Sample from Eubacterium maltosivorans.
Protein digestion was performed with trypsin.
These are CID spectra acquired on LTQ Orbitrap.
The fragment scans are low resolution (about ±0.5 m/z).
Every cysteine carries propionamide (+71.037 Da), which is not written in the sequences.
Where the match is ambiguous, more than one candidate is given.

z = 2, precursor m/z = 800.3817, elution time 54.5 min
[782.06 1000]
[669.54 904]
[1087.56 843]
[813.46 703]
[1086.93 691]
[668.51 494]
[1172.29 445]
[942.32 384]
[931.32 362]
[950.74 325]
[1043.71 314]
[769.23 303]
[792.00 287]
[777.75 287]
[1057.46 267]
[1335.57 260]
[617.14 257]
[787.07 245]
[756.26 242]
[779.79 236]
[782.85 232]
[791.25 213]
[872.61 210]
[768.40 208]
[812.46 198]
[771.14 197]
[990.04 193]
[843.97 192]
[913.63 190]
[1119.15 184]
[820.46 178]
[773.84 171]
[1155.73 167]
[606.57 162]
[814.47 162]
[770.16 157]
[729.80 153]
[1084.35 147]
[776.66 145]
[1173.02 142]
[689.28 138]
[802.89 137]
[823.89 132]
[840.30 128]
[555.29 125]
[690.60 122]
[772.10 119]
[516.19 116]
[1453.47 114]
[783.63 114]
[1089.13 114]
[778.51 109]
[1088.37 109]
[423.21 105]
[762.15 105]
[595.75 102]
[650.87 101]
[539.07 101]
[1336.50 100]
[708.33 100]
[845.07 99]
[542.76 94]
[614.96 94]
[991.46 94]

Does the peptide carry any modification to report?
No, nothing to report.

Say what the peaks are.
516.19 = y5, 617.14 = y6, 813.46 = y8, 942.32 = y9, 1057.46 = y10, 1172.29 = y11, 1335.57 = y12, 668.51 = y12^2, 787.07 = b6, 1084.35 = b9, 1453.47 = b13, 769.23 = b6-H2O, 791.25 = precursor-H2O^2, 770.16 = b6-H2O isotope, 814.47 = y8 isotope, 1336.50 = y12 isotope

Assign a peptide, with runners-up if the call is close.
YTYDDEPVTAGQLK
Estimated probability: 0.99
Alternative assignments: none

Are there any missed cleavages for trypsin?
No.

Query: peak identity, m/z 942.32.
The peak at m/z 942.32 is the ion y9, which here means the last 9 residues (EPVTAGQLK), charge 1+.